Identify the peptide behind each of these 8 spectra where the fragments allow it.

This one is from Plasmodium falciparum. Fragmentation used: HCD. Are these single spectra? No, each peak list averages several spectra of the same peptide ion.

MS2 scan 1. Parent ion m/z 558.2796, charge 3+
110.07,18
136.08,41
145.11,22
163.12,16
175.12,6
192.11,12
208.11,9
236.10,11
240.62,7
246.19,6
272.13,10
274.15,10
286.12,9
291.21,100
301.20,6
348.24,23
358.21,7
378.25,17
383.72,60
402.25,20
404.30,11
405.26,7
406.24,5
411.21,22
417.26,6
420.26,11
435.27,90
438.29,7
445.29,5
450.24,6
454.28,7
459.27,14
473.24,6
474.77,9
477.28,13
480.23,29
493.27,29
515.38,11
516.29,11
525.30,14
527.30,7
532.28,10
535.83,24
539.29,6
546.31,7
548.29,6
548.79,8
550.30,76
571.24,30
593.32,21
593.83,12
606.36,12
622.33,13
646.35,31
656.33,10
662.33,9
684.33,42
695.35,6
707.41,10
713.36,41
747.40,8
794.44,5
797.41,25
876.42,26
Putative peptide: [+144.1021]-EHC[+57.0215]LIYYDGSK[+144.1021]
Posterior probability: 99%
Modified residues: an iTRAQ 4-plex tag on the N-terminus, carbamidomethylation on C3 and an iTRAQ 4-plex tag on K11
Intensity explained: 51%
Cleavages seen: 10 of 10
Order taken from the database: none
Peak identities:
110.07,18 (immonium H)
136.08,41 (immonium Y)
145.11,22 (intact tag)
163.12,16 (n/a)
175.12,6 (n/a)
192.11,12 (n/a)
208.11,9 (n/a)
236.10,11 (n/a)
240.62,7 (n/a)
246.19,6 (n/a)
272.13,10 (n/a)
274.15,10 (b1)
286.12,9 (b3++)
291.21,100 (y1)
301.20,6 (n/a)
348.24,23 (n/a)
358.21,7 (n/a)
378.25,17 (y2)
383.72,60 (n/a)
402.25,20 (n/a)
404.30,11 (n/a)
405.26,7 (n/a)
406.24,5 (n/a)
411.21,22 (b2)
417.26,6 (y3-H2O)
420.26,11 (n/a)
435.27,90 (y3)
438.29,7 (n/a)
445.29,5 (n/a)
450.24,6 (n/a)
454.28,7 (n/a)
459.27,14 (n/a)
473.24,6 (n/a)
474.77,9 (n/a)
477.28,13 (n/a)
480.23,29 (n/a)
493.27,29 (n/a)
515.38,11 (n/a)
516.29,11 (n/a)
525.30,14 (n/a)
527.30,7 (n/a)
532.28,10 (y4-H2O)
535.83,24 (n/a)
539.29,6 (n/a)
546.31,7 (n/a)
548.29,6 (n/a)
548.79,8 (n/a)
550.30,76 (y4)
571.24,30 (b3)
593.32,21 (n/a)
593.83,12 (n/a)
606.36,12 (n/a)
622.33,13 (n/a)
646.35,31 (n/a)
656.33,10 (a4)
662.33,9 (n/a)
684.33,42 (b4)
695.35,6 (y5-H2O)
707.41,10 (n/a)
713.36,41 (y5)
747.40,8 (n/a)
794.44,5 (n/a)
797.41,25 (b5)
876.42,26 (y6)

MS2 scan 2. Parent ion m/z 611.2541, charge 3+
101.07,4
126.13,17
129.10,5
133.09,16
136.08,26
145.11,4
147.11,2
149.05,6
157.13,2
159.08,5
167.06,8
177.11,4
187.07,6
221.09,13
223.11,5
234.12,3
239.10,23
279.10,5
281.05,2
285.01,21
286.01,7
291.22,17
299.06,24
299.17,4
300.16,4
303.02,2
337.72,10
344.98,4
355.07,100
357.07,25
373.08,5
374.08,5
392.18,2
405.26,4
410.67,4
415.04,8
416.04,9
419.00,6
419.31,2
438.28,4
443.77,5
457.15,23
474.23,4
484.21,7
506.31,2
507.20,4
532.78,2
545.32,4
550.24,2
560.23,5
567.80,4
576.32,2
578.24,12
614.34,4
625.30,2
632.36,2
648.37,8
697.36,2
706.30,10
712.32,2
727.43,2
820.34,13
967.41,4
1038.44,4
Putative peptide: [+144.1021]-DC[+57.0215]SAQNFAFS[+79.9663]GSLFG
Posterior probability: 80%
Next best: [+144.1021]-DC[+57.0215]SAQNFAFSGS[+79.9663]LFG (confidence 10%)
Peak identities under the best match:
101.07,4 (immonium Q)
126.13,17 (n/a)
129.10,5 (n/a)
133.09,16 (n/a)
136.08,26 (n/a)
145.11,4 (intact tag)
147.11,2 (n/a)
149.05,6 (n/a)
157.13,2 (n/a)
159.08,5 (n/a)
167.06,8 (n/a)
177.11,4 (n/a)
187.07,6 (n/a)
221.09,13 (n/a)
223.11,5 (y2)
234.12,3 (n/a)
239.10,23 (n/a)
279.10,5 (n/a)
281.05,2 (n/a)
285.01,21 (n/a)
286.01,7 (n/a)
291.22,17 (n/a)
299.06,24 (n/a)
299.17,4 (n/a)
300.16,4 (n/a)
303.02,2 (n/a)
337.72,10 (n/a)
344.98,4 (n/a)
355.07,100 (n/a)
357.07,25 (n/a)
373.08,5 (n/a)
374.08,5 (n/a)
392.18,2 (n/a)
405.26,4 (n/a)
410.67,4 (n/a)
415.04,8 (n/a)
416.04,9 (n/a)
419.00,6 (n/a)
419.31,2 (n/a)
438.28,4 (n/a)
443.77,5 (n/a)
457.15,23 (n/a)
474.23,4 (n/a)
484.21,7 (n/a)
506.31,2 (n/a)
507.20,4 (b3)
532.78,2 (n/a)
545.32,4 (n/a)
550.24,2 (a4)
560.23,5 (b4-H2O)
567.80,4 (n/a)
576.32,2 (n/a)
578.24,12 (b4)
614.34,4 (n/a)
625.30,2 (n/a)
632.36,2 (n/a)
648.37,8 (n/a)
697.36,2 (n/a)
706.30,10 (b5)
712.32,2 (n/a)
727.43,2 (n/a)
820.34,13 (b6)
967.41,4 (b7)
1038.44,4 (b8)

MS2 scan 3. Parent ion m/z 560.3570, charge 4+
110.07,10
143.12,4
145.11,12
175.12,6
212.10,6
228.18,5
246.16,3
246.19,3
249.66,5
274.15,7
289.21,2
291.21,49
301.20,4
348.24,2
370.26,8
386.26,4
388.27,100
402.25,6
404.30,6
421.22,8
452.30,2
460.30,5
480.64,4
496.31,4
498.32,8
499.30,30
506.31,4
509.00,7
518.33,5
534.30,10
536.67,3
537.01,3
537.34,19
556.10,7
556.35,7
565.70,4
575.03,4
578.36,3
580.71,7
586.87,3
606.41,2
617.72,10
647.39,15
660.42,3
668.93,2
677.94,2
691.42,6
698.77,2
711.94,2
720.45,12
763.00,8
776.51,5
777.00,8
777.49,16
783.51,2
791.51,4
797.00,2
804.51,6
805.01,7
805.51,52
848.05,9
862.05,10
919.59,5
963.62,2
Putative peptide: [+144.1021]-EFILK[+144.1021]PRPLGLGLQPK[+144.1021]
Posterior probability: 99%
Modified residues: an iTRAQ 4-plex tag on the N-terminus, an iTRAQ 4-plex tag on K5 and an iTRAQ 4-plex tag on K16
Intensity explained: 71%
Cleavages seen: 12 of 15
Order taken from the database: P6-R7, P8-G10
Peak identities:
110.07,10 (n/a)
143.12,4 (n/a)
145.11,12 (intact tag)
175.12,6 (n/a)
212.10,6 (n/a)
228.18,5 (n/a)
246.16,3 (a1)
246.19,3 (n/a)
249.66,5 (n/a)
274.15,7 (b1)
289.21,2 (n/a)
291.21,49 (y1)
301.20,4 (n/a)
348.24,2 (n/a)
370.26,8 (y2-H2O)
386.26,4 (n/a)
388.27,100 (y2)
402.25,6 (n/a)
404.30,6 (n/a)
421.22,8 (b2)
452.30,2 (n/a)
460.30,5 (b5++)
480.64,4 (b10+++)
496.31,4 (n/a)
498.32,8 (y3-H2O)
499.30,30 (y3-NH3)
506.31,4 (a3)
509.00,7 (n/a)
518.33,5 (b11+++)
534.30,10 (b3)
536.67,3 (n/a)
537.01,3 (n/a)
537.34,19 (b12+++)
556.10,7 (precursor-NH3++++)
556.35,7 (precursor-NH3++++ M+1)
565.70,4 (n/a)
575.03,4 (b13+++)
578.36,3 (b7-NH3++)
580.71,7 (n/a)
586.87,3 (b7++)
606.41,2 (n/a)
617.72,10 (b14+++)
647.39,15 (b4)
660.42,3 (y11++)
668.93,2 (n/a)
677.94,2 (n/a)
691.42,6 (n/a)
698.77,2 (n/a)
711.94,2 (b10-NH3++)
720.45,12 (b10++)
763.00,8 (n/a)
776.51,5 (n/a)
777.00,8 (b11++)
777.49,16 (n/a)
783.51,2 (n/a)
791.51,4 (n/a)
797.00,2 (b12-NH3++)
804.51,6 (n/a)
805.01,7 (n/a)
805.51,52 (b12++)
848.05,9 (n/a)
862.05,10 (b13++)
919.59,5 (b5)
963.62,2 (n/a)

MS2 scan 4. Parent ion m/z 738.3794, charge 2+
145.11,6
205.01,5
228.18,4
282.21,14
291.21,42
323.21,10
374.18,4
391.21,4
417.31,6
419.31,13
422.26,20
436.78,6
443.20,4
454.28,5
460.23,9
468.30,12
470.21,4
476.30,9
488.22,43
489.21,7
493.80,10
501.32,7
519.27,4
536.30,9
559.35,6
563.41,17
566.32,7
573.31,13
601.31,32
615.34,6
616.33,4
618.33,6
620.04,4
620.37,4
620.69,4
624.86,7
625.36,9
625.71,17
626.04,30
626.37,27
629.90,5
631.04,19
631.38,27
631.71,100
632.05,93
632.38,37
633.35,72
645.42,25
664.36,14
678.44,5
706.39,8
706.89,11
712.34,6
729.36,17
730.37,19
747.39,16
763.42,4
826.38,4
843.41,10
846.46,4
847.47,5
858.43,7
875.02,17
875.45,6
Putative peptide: [+144.1021]-DNNLQNPNMK[+144.1021]
Posterior probability: 99%
Modified residues: an iTRAQ 4-plex tag on the N-terminus and an iTRAQ 4-plex tag on K10
Intensity explained: 36%
Cleavages seen: 8 of 9
Order taken from the database: D1-N2
Peak identities:
145.11,6 (intact tag)
205.01,5 (n/a)
228.18,4 (n/a)
282.21,14 (n/a)
291.21,42 (y1)
323.21,10 (n/a)
374.18,4 (b2)
391.21,4 (n/a)
417.31,6 (n/a)
419.31,13 (n/a)
422.26,20 (y2)
436.78,6 (n/a)
443.20,4 (n/a)
454.28,5 (n/a)
460.23,9 (a3)
468.30,12 (n/a)
470.21,4 (b3-H2O)
476.30,9 (n/a)
488.22,43 (b3)
489.21,7 (n/a)
493.80,10 (n/a)
501.32,7 (n/a)
519.27,4 (y3-NH3)
536.30,9 (y3)
559.35,6 (n/a)
563.41,17 (n/a)
566.32,7 (n/a)
573.31,13 (a4)
601.31,32 (b4)
615.34,6 (y4-H2O)
616.33,4 (y4-NH3)
618.33,6 (n/a)
620.04,4 (n/a)
620.37,4 (n/a)
620.69,4 (n/a)
624.86,7 (n/a)
625.36,9 (n/a)
625.71,17 (n/a)
626.04,30 (n/a)
626.37,27 (n/a)
629.90,5 (n/a)
631.04,19 (n/a)
631.38,27 (n/a)
631.71,100 (n/a)
632.05,93 (n/a)
632.38,37 (n/a)
633.35,72 (y4)
645.42,25 (n/a)
664.36,14 (n/a)
678.44,5 (n/a)
706.39,8 (n/a)
706.89,11 (n/a)
712.34,6 (b5-NH3)
729.36,17 (b5)
730.37,19 (y5-NH3)
747.39,16 (y5)
763.42,4 (n/a)
826.38,4 (b6-NH3)
843.41,10 (b6)
846.46,4 (n/a)
847.47,5 (n/a)
858.43,7 (y6-NH3)
875.02,17 (n/a)
875.45,6 (y6)

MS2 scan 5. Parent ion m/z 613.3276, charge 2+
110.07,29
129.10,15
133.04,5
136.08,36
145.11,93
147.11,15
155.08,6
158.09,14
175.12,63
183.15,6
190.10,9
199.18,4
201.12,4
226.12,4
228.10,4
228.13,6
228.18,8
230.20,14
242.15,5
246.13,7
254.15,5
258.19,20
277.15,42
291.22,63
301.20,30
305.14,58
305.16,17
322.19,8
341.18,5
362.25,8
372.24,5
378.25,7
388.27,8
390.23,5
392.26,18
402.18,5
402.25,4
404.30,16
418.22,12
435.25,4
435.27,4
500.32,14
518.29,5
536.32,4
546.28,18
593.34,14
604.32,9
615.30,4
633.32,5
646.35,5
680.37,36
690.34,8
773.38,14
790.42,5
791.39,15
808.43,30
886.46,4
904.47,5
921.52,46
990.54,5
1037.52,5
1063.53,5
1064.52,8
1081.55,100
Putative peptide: [+144.1021]-C[+57.0215]LQSGTLFR
Posterior probability: 99%
Modified residues: an iTRAQ 4-plex tag on the N-terminus and carbamidomethylation on C1
Intensity explained: 52%
Cleavages seen: 8 of 8
Order taken from the database: none
Peak identities:
110.07,29 (n/a)
129.10,15 (n/a)
133.04,5 (immonium C(cam))
136.08,36 (n/a)
145.11,93 (intact tag)
147.11,15 (n/a)
155.08,6 (n/a)
158.09,14 (y1-NH3)
175.12,63 (y1)
183.15,6 (n/a)
190.10,9 (n/a)
199.18,4 (n/a)
201.12,4 (n/a)
226.12,4 (n/a)
228.10,4 (n/a)
228.13,6 (n/a)
228.18,8 (n/a)
230.20,14 (n/a)
242.15,5 (int LQ)
246.13,7 (n/a)
254.15,5 (n/a)
258.19,20 (n/a)
277.15,42 (a1)
291.22,63 (n/a)
301.20,30 (n/a)
305.14,58 (b1)
305.16,17 (y2-NH3)
322.19,8 (y2)
341.18,5 (n/a)
362.25,8 (n/a)
372.24,5 (n/a)
378.25,7 (n/a)
388.27,8 (n/a)
390.23,5 (a2)
392.26,18 (n/a)
402.18,5 (n/a)
402.25,4 (n/a)
404.30,16 (n/a)
418.22,12 (b2)
435.25,4 (n/a)
435.27,4 (y3)
500.32,14 (n/a)
518.29,5 (a3)
536.32,4 (y4)
546.28,18 (b3)
593.34,14 (y5)
604.32,9 (precursor-H2O++)
615.30,4 (b4-H2O)
633.32,5 (b4)
646.35,5 (n/a)
680.37,36 (y6)
690.34,8 (b5)
773.38,14 (b6-H2O)
790.42,5 (y7-H2O)
791.39,15 (b6)
808.43,30 (y7)
886.46,4 (b7-H2O)
904.47,5 (b7)
921.52,46 (y8)
990.54,5 (n/a)
1037.52,5 (n/a)
1063.53,5 (n/a)
1064.52,8 (n/a)
1081.55,100 (n/a)

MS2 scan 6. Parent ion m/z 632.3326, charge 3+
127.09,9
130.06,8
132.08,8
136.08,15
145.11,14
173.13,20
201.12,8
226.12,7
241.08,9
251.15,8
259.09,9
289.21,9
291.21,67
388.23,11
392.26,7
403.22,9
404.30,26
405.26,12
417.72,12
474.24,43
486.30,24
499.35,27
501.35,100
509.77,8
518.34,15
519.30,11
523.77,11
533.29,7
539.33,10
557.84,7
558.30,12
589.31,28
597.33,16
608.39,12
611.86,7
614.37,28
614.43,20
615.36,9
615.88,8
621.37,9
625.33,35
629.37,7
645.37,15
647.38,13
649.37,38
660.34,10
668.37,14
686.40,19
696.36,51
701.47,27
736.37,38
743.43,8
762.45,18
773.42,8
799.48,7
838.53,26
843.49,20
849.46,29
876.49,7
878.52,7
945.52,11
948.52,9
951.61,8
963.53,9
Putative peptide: [+144.1021]-FWFAHNVLFNVSNR
Posterior probability: 90%
Modified residues: an iTRAQ 4-plex tag on the N-terminus
Intensity explained: 26%
Cleavages seen: 6 of 13
Order taken from the database: F1-F3, H5-N6, N10-R14
Peak identities:
127.09,9 (n/a)
130.06,8 (n/a)
132.08,8 (n/a)
136.08,15 (n/a)
145.11,14 (intact tag)
173.13,20 (n/a)
201.12,8 (n/a)
226.12,7 (n/a)
241.08,9 (n/a)
251.15,8 (n/a)
259.09,9 (n/a)
289.21,9 (n/a)
291.21,67 (n/a)
388.23,11 (n/a)
392.26,7 (n/a)
403.22,9 (n/a)
404.30,26 (n/a)
405.26,12 (n/a)
417.72,12 (n/a)
474.24,43 (b6++)
486.30,24 (n/a)
499.35,27 (n/a)
501.35,100 (n/a)
509.77,8 (n/a)
518.34,15 (n/a)
519.30,11 (n/a)
523.77,11 (b7++)
533.29,7 (n/a)
539.33,10 (n/a)
557.84,7 (n/a)
558.30,12 (n/a)
589.31,28 (y5)
597.33,16 (a3)
608.39,12 (n/a)
611.86,7 (n/a)
614.37,28 (n/a)
614.43,20 (n/a)
615.36,9 (n/a)
615.88,8 (n/a)
621.37,9 (n/a)
625.33,35 (b3)
629.37,7 (n/a)
645.37,15 (n/a)
647.38,13 (n/a)
649.37,38 (n/a)
660.34,10 (n/a)
668.37,14 (a4)
686.40,19 (n/a)
696.36,51 (b4)
701.47,27 (n/a)
736.37,38 (y6)
743.43,8 (n/a)
762.45,18 (n/a)
773.42,8 (n/a)
799.48,7 (n/a)
838.53,26 (n/a)
843.49,20 (n/a)
849.46,29 (y7)
876.49,7 (n/a)
878.52,7 (n/a)
945.52,11 (n/a)
948.52,9 (y8)
951.61,8 (n/a)
963.53,9 (n/a)

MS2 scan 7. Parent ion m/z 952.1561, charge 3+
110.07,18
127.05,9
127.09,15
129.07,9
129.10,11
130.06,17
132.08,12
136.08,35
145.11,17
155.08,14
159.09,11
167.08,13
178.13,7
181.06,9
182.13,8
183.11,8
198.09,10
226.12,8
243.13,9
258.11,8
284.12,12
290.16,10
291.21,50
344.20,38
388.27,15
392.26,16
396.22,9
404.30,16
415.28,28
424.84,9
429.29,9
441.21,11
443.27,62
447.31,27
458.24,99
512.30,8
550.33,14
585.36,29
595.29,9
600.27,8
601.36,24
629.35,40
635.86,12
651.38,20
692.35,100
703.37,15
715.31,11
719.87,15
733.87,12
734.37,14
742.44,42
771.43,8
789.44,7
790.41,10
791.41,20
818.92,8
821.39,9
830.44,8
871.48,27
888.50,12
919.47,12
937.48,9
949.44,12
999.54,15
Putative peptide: [+144.1021]-AQVWLEQVC[+57.0215]AHLGLGVQEPHPGER
Posterior probability: 99%
Modified residues: an iTRAQ 4-plex tag on the N-terminus and carbamidomethylation on C9
Intensity explained: 57%
Cleavages seen: 14 of 23
Order taken from the database: A1-Q2, V8-H11, L14-V16, P21-R24
Peak identities:
110.07,18 (immonium H)
127.05,9 (n/a)
127.09,15 (int PG-CO)
129.07,9 (n/a)
129.10,11 (n/a)
130.06,17 (n/a)
132.08,12 (n/a)
136.08,35 (n/a)
145.11,17 (intact tag)
155.08,14 (int PG)
159.09,11 (immonium W)
167.08,13 (n/a)
178.13,7 (n/a)
181.06,9 (n/a)
182.13,8 (n/a)
183.11,8 (n/a)
198.09,10 (n/a)
226.12,8 (n/a)
243.13,9 (int LE)
258.11,8 (int EQ)
284.12,12 (int PGE)
290.16,10 (n/a)
291.21,50 (n/a)
344.20,38 (b2)
388.27,15 (n/a)
392.26,16 (n/a)
396.22,9 (n/a)
404.30,16 (n/a)
415.28,28 (a3)
424.84,9 (n/a)
429.29,9 (n/a)
441.21,11 (y4-NH3)
443.27,62 (b3)
447.31,27 (n/a)
458.24,99 (y4)
512.30,8 (n/a)
550.33,14 (n/a)
585.36,29 (n/a)
595.29,9 (y5)
600.27,8 (n/a)
601.36,24 (a4)
629.35,40 (b4)
635.86,12 (n/a)
651.38,20 (n/a)
692.35,100 (y6)
703.37,15 (n/a)
715.31,11 (n/a)
719.87,15 (n/a)
733.87,12 (b11++)
734.37,14 (b11++ M+1)
742.44,42 (b5)
771.43,8 (n/a)
789.44,7 (n/a)
790.41,10 (b12++)
791.41,20 (n/a)
818.92,8 (b13++)
821.39,9 (y7)
830.44,8 (n/a)
871.48,27 (b6)
888.50,12 (n/a)
919.47,12 (y17-H2O++)
937.48,9 (n/a)
949.44,12 (y8)
999.54,15 (b7)

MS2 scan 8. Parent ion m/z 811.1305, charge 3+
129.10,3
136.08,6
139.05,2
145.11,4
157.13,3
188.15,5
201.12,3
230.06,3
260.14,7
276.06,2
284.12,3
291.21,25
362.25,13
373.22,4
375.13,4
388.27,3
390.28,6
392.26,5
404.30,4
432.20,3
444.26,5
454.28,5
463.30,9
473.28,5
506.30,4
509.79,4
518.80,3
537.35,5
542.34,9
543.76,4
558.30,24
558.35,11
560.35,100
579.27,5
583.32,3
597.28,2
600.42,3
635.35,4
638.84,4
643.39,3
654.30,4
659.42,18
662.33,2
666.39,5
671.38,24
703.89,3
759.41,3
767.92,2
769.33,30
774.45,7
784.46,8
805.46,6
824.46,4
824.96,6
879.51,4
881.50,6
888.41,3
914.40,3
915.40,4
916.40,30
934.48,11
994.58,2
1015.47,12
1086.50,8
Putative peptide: [+144.1021]-DIANLILQLQEEK[+144.1021]ENTK[+144.1021]
Posterior probability: 99%
Modified residues: an iTRAQ 4-plex tag on the N-terminus, an iTRAQ 4-plex tag on K13 and an iTRAQ 4-plex tag on K17
Intensity explained: 31%
Cleavages seen: 15 of 16
Order taken from the database: L9-Q10
Peak identities:
129.10,3 (n/a)
136.08,6 (n/a)
139.05,2 (n/a)
145.11,4 (intact tag)
157.13,3 (n/a)
188.15,5 (n/a)
201.12,3 (n/a)
230.06,3 (n/a)
260.14,7 (b1)
276.06,2 (n/a)
284.12,3 (n/a)
291.21,25 (y1)
362.25,13 (n/a)
373.22,4 (b2)
375.13,4 (n/a)
388.27,3 (n/a)
390.28,6 (n/a)
392.26,5 (y2)
404.30,4 (n/a)
432.20,3 (n/a)
444.26,5 (b3)
454.28,5 (y5++)
463.30,9 (n/a)
473.28,5 (n/a)
506.30,4 (y3)
509.79,4 (y6-H2O++)
518.80,3 (y6++)
537.35,5 (n/a)
542.34,9 (n/a)
543.76,4 (n/a)
558.30,24 (b4)
558.35,11 (n/a)
560.35,100 (n/a)
579.27,5 (n/a)
583.32,3 (y7++)
597.28,2 (n/a)
600.42,3 (n/a)
635.35,4 (y4)
638.84,4 (y8-NH3++)
643.39,3 (a5)
654.30,4 (n/a)
659.42,18 (n/a)
662.33,2 (n/a)
666.39,5 (n/a)
671.38,24 (b5)
703.89,3 (y9++)
759.41,3 (y10-NH3++)
767.92,2 (y10++)
769.33,30 (n/a)
774.45,7 (n/a)
784.46,8 (b6)
805.46,6 (precursor-NH3+++)
824.46,4 (y11++)
824.96,6 (y11++ M+1)
879.51,4 (n/a)
881.50,6 (n/a)
888.41,3 (n/a)
914.40,3 (n/a)
915.40,4 (n/a)
916.40,30 (n/a)
934.48,11 (n/a)
994.58,2 (y14++)
1015.47,12 (n/a)
1086.50,8 (n/a)